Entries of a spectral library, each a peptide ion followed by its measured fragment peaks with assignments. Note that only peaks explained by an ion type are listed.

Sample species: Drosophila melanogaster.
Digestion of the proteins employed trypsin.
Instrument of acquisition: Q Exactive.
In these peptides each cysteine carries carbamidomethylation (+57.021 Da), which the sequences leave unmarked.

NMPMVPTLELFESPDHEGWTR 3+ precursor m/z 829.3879
104.053	4	M immonium
120.081	6	F immonium
175.120	2	y1
181.098	4	internal-PT-H2O
199.108	2	internal-PT
201.106	14	internal-MP-CO
218.096	12	a2
229.101	35	internal-MP
246.091	5	b2
328.168	13	internal-PMV
441.233	7	internal-PTLE
519.268	4	y4
554.317	5	internal-PTLEL
785.365	6	y6
948.441	3	y16-H2O++
957.455	6	y16++
997.444	13	y8
1084.478	14	y9
1213.509	5	y10
1360.593	7	y11
1473.666	2	y12
1715.791	6	y14
1913.903	100	y16
2012.958	15	y17
2241.064	5	y19
Estimated confidence: 99%

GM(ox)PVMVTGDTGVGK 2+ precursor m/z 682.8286
204.134	11	y2
205.064	40	b2
328.169	44	internal-PVM
337.187	12	b4-CH4SO
360.223	10	y4
461.272	36	y5
580.802	17	y12++
633.317	28	y7
717.348	26	y8-NH3
734.372	58	y8
833.430	67	y9
964.482	100	y10
1160.590	57	y12
1161.593	61	y12 M+1
Estimated confidence: 99%

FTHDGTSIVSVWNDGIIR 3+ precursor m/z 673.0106
110.072	7	H immonium
120.081	14	F immonium
159.092	28	W immonium
159.112	8	internal-VS-CO
169.097	4	internal-VS-H2O
175.119	13	y1
187.107	4	internal-VS
253.094	4	internal-HD
288.202	5	y2
458.307	34	y4
573.338	12	y5
659.270	3	b6
687.378	50	y6
728.298	17	b7-H2O
746.308	17	b7
841.383	25	b8-H2O
856.422	11	y7-NH3
859.394	25	b8
873.456	100	y7
958.458	6	b9
972.515	13	y8
1027.480	20	b10-H2O
1045.488	8	b10
1059.558	27	y9
1126.544	7	b11-H2O
1158.612	3	y10
Estimated confidence: 99%

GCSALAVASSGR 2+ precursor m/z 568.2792
157.133	22	internal-AL-CO
158.093	7	y1-NH3
175.119	32	y1
185.128	15	internal-AL
218.059	12	b2
232.140	4	y2
242.150	4	internal-AVA
254.150	6	internal-SAL-H2O
272.159	4	internal-SAL
287.082	9	b3-H2O
343.196	4	internal-SALA
358.118	11	b4-H2O
406.205	15	y4
477.243	47	y5
576.311	45	y6
647.345	100	y7
760.431	55	y8
831.470	26	y9
918.499	55	y10
Estimated confidence: 99%

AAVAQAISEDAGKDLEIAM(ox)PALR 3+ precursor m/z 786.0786
143.082	22	b2
200.103	16	internal-AQ
242.150	48	b3
271.139	22	internal-AQA
299.171	12	internal-VAQ
313.187	22	b4
358.161	22	internal-DLE
456.293	37	y4
512.283	13	b6
603.332	13	y5
610.368	16	y6-CH4SO
674.362	34	y6
852.491	16	y8-CH4SO
890.981	16	y17-CH4SO++
916.488	15	y8
922.976	13	y17++
1014.024	15	y19-NH3++
1080.610	13	y10-CH4SO
1144.617	15	y10
1400.737	15	y13
1644.810	15	y15
1667.851	27	y16-CH4SO
1731.841	100	y16
1844.944	57	y17
1851.969	34	y18-CH4SO
1915.987	80	y18
1980.037	13	y19-CH4SO
2044.037	44	y19
Estimated confidence: 99%